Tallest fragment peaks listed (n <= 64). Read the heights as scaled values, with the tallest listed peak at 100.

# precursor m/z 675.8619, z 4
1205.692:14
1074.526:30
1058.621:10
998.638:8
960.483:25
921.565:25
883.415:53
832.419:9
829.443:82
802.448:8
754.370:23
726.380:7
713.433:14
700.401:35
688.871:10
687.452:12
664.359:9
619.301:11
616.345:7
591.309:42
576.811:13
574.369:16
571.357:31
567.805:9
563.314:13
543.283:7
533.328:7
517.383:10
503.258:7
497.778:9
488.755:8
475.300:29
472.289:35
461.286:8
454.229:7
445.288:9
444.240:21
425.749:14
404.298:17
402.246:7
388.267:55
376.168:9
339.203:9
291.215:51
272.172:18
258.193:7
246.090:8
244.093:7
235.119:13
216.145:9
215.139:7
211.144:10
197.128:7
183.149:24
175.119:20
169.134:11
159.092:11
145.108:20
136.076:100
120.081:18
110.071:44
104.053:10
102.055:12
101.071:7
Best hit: [+144.1021]-APMFYEITPIQDQTPHLVSPK[+144.1021]
Probability correct: 99%
Mods: an iTRAQ 4-plex tag on the N-terminus and an iTRAQ 4-plex tag on K21; Elemental formula: C119[13C]6H194N28[15N]2O34S; Mass error: -1.9 ppm; Cleavages seen: 12 of 20; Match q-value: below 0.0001; Protein match: Leucine rich repeat containing 37A (Lrrc37a, B1AWG4); Observed mass: 2699.418 Da
Labelled peaks: y1 at 291.22 | y2 at 388.27 | y3 at 475.30 | y4 at 574.37 | y5 at 687.45 | y7 at 921.57 | y7^2 at 461.29 | y13^2 at 802.45 | b1 at 216.15 | b3 at 444.24 | b4 at 591.31 | b5 at 754.37 | b6 at 883.42 | y11-NH3^2 at 688.87 | a4 at 563.31 | a5 at 726.38 | internal PI-CO at 183.15 | internal IT-H2O at 197.13 | internal PI at 211.14 | internal IT at 215.14 | internal PH at 235.12 | internal QD at 244.09 | internal PIQ at 339.20 | internal PMF at 376.17 | internal PIQD at 454.23 | Q immonium at 101.07 | E immonium at 102.06 | M immonium at 104.05 | H immonium at 110.07 | F immonium at 120.08 | Y immonium at 136.08 | intact tag at 145.11

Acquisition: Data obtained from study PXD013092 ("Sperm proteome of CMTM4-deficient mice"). The sample originates from Mus musculus. Recorded for this sample: material: sperm; itraq mix: Cmtm4 knockout and wild type. Digestion: trypsin. MS instrument: Q Exactive.